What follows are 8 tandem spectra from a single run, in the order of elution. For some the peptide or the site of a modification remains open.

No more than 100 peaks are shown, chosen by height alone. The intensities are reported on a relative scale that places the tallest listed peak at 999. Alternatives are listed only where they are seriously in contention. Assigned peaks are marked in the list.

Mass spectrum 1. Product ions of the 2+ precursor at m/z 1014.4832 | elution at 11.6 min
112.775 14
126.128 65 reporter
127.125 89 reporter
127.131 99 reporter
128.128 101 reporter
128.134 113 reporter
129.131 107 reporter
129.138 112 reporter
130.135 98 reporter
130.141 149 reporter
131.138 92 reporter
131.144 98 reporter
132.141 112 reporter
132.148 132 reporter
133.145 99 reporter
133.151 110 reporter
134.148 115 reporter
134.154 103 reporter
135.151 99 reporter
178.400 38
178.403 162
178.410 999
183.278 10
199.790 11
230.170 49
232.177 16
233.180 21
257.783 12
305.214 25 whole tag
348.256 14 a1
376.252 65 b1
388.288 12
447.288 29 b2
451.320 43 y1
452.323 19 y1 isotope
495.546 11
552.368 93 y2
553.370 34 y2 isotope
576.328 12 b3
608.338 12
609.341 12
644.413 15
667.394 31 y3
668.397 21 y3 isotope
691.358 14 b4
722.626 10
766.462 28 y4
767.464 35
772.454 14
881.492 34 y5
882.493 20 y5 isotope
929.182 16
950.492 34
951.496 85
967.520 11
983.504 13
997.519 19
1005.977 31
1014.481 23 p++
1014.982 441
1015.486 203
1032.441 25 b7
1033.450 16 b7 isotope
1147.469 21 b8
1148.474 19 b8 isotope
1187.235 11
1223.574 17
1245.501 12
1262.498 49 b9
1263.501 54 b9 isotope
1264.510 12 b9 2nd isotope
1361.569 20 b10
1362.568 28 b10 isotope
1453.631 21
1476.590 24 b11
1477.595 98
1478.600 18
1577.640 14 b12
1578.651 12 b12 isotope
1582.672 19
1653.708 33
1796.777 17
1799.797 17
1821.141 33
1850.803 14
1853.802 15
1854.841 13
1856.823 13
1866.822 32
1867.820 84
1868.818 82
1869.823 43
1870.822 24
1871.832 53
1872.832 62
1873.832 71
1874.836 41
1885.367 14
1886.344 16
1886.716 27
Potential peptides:
* (tmtpro)-AAEDD(-h2o)EDDDVDTK(tmtpro) (35%)
* (tmtpro)-AAEDDED(-h2o)DDVDTK(tmtpro) (30%)
* (tmtpro)-AAEDDE(-h2o)DDDVDTK(tmtpro) (20%)
* (tmtpro)-AAEDDEDD(-h2o)DVDTK(tmtpro) (5%)
Protein match: Prothymosin alpha (PTMA, P06454)
Position in protein: 91-103

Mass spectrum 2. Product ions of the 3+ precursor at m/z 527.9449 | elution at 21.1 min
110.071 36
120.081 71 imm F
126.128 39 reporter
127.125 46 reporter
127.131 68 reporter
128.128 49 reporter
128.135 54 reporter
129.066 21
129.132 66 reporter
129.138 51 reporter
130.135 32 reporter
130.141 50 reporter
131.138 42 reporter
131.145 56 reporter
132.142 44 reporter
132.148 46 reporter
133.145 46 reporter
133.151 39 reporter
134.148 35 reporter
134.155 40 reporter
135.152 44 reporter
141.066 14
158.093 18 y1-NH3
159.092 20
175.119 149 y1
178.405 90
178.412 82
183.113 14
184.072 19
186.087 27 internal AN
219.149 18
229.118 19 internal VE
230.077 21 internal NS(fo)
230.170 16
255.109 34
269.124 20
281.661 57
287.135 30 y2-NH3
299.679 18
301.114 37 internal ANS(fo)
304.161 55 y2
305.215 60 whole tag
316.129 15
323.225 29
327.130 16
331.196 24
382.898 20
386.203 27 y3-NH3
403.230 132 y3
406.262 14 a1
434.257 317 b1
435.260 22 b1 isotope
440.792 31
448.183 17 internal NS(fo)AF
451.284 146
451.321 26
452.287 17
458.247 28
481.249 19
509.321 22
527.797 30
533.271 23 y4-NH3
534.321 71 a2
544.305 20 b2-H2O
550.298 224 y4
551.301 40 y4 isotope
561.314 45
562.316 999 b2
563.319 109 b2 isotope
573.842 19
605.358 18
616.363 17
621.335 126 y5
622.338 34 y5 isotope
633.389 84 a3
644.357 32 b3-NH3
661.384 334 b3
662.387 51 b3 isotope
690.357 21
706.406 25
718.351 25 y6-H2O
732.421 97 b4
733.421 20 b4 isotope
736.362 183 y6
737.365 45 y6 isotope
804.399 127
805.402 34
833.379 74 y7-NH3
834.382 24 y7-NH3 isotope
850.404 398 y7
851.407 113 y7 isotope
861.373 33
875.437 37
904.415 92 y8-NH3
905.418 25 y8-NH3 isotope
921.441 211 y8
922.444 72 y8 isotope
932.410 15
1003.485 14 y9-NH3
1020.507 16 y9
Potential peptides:
* (tmtpro)-EQVANS(fo)AFVER (90%)
Order taken from the database: none

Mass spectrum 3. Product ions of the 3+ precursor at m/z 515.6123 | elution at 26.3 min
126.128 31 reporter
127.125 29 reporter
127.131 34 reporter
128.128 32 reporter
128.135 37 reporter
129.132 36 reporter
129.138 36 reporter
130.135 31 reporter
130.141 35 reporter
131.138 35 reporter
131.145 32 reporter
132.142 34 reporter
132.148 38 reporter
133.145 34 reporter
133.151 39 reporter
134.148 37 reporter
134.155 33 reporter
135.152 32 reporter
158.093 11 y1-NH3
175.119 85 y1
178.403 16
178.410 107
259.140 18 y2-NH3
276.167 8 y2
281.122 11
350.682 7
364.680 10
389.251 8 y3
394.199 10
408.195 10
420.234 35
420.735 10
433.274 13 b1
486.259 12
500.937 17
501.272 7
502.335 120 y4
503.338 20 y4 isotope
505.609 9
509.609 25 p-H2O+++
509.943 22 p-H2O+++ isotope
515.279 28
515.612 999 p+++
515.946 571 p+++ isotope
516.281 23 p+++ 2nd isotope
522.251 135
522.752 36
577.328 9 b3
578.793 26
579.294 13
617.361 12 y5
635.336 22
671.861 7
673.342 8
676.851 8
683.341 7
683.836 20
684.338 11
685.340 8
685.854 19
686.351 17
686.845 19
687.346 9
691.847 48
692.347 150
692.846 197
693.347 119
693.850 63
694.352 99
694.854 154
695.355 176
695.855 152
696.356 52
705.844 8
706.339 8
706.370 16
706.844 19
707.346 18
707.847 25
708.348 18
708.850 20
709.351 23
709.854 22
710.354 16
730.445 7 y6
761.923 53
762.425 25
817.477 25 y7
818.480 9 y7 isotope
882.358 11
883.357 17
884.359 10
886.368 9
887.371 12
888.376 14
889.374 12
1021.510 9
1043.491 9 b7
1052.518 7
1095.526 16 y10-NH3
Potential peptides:
* (tmtpro)-QSGESIDIITR + a sodium ion in place of a proton (+21.982 Da) (site open) (90%)
Protein match: DNA damage-binding protein 1 (DDB1, Q16531)
Position in protein: 93-103

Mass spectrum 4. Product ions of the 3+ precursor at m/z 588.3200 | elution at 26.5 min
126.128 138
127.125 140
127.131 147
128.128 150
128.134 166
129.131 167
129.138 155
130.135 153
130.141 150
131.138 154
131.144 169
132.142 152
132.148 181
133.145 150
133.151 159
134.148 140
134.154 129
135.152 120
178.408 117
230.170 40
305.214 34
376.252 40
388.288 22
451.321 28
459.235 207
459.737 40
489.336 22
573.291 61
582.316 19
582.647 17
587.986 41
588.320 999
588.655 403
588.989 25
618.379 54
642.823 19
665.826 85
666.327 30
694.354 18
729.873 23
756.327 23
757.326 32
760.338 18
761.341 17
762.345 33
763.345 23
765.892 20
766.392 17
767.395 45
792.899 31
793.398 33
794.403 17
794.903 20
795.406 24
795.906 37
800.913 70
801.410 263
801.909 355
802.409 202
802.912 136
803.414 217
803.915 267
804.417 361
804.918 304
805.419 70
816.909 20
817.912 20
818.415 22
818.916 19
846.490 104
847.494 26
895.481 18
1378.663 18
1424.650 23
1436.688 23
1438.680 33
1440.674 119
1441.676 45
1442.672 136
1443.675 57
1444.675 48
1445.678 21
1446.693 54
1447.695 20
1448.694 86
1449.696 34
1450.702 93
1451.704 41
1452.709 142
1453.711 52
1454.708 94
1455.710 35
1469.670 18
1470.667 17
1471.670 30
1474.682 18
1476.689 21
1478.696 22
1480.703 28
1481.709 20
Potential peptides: unidentified

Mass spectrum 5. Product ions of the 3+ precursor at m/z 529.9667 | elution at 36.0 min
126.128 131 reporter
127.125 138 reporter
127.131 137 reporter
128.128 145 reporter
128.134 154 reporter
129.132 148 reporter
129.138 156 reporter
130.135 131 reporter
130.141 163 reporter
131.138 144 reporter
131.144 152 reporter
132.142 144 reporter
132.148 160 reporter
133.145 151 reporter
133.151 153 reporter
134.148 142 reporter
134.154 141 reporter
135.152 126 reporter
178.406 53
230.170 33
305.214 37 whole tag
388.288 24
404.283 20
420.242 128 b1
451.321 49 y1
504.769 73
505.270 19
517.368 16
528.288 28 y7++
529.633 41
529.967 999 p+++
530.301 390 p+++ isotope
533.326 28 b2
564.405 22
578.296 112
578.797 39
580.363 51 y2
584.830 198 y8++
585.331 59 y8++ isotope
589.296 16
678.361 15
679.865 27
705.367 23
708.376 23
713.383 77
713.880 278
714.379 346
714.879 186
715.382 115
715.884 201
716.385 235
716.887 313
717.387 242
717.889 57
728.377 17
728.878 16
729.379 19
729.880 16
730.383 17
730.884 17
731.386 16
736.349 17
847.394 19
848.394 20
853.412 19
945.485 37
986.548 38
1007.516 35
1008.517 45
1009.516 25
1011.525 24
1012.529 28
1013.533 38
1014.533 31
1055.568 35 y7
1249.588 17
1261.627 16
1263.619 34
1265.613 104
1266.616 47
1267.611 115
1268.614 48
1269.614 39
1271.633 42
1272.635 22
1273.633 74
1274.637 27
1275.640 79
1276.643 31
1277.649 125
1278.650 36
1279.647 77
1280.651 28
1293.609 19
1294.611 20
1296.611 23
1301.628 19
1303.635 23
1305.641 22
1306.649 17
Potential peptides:
* (tmtpro)-DLPGALDEK(tmtpro) plus a sodium ion in place of a proton (+21.982 Da), site not determined (40%)

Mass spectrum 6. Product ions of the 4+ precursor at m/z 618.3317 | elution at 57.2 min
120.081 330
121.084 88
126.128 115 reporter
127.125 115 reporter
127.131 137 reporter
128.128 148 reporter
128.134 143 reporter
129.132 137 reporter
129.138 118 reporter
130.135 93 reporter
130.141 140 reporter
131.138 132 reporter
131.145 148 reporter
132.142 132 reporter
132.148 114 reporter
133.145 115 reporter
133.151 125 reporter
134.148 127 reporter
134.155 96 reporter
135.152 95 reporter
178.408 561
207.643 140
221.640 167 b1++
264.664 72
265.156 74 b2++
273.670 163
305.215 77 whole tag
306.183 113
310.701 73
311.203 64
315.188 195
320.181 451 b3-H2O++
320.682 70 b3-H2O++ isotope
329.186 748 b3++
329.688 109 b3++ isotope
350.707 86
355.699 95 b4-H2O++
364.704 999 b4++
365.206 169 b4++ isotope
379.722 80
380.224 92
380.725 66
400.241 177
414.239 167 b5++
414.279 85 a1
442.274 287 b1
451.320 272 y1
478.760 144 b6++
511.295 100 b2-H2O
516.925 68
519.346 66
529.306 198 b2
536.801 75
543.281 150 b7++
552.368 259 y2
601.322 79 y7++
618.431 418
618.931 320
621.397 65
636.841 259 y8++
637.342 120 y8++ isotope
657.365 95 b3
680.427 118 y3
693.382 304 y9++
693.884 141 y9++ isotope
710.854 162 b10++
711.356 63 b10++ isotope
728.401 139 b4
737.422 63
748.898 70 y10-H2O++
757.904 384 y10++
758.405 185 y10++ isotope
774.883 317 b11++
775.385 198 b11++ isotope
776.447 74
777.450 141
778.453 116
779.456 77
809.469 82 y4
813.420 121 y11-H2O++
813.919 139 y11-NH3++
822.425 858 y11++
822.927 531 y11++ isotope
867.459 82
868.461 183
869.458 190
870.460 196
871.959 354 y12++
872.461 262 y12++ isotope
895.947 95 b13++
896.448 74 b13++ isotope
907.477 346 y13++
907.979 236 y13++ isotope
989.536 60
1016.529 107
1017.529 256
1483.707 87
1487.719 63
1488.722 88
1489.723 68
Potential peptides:
* (tmtpro)-HSQAVEELAEQLEQTK(tmtpro) and a sodium ion in place of a proton (+21.982 Da), position not fixed by the fragments (90%)
Protein match: Myosin-9 (MYH9, P35579)
Position in protein: 1194-1209

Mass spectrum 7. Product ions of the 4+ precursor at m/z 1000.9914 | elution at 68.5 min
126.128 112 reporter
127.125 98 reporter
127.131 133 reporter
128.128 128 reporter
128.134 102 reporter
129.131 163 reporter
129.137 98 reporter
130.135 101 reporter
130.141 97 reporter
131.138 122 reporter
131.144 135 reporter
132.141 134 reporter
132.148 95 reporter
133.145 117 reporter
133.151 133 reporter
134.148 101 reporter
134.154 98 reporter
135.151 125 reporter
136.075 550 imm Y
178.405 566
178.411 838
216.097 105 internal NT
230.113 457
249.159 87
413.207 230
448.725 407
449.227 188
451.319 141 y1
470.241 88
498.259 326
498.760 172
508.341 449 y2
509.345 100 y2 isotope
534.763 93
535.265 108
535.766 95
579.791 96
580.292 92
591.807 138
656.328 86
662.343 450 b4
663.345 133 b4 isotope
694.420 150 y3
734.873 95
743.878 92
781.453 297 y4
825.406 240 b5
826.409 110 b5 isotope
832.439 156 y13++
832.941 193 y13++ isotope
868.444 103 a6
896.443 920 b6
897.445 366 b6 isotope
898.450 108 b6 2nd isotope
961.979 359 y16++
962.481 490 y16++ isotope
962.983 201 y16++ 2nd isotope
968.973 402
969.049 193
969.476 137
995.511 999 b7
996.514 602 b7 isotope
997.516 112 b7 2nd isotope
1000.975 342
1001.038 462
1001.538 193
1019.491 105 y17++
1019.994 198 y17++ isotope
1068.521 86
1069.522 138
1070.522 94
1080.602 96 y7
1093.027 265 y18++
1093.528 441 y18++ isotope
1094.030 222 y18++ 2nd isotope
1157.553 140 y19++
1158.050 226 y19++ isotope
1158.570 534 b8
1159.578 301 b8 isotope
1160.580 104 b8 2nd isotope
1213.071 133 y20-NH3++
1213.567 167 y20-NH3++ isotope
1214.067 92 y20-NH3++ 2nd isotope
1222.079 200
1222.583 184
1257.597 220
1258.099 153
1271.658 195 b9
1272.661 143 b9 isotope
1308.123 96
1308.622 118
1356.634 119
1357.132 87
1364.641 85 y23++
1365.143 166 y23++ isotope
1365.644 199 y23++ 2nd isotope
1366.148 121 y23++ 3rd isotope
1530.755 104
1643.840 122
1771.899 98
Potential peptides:
* (tmtpro)-NGADYAVYINTAQEFDGSDSGARPDEAVSWGK(tmtpro) selected as M+2 (99%)
Protein match: Deoxyhypusine synthase (DHPS, P49366)
Position in protein: 298-329
Order taken from the database: N1-D4, N10-Q13, G17-D19, S20-D25, E26-V28

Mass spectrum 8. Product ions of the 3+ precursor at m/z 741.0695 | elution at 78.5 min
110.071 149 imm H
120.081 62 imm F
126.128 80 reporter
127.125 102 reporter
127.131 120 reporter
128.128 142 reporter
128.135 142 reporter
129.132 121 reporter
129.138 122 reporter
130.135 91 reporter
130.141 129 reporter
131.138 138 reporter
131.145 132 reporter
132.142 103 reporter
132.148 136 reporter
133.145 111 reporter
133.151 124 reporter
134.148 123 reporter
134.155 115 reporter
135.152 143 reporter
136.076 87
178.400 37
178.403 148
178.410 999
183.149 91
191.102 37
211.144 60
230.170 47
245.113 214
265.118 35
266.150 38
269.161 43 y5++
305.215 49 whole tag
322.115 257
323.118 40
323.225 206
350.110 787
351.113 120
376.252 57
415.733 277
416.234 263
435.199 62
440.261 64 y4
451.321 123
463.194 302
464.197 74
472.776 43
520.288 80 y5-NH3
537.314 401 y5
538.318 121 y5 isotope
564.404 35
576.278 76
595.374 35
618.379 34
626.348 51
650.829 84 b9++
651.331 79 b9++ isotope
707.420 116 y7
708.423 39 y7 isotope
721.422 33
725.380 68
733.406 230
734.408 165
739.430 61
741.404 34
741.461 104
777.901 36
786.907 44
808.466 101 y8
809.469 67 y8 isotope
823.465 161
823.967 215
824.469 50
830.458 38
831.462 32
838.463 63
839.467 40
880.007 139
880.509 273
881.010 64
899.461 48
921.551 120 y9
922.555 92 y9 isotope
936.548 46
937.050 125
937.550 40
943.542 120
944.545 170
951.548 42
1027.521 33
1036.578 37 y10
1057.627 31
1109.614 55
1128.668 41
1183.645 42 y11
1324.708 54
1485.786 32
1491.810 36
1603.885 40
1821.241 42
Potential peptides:
* (tmtpro)-DN(-nh3)HLLGTFDLTGIPPAPR (65%)

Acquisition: The sample comes from Homo sapiens. Digestion protease: trypsin. MS instrument: Orbitrap Fusion Lumos | fragmentation: HCD.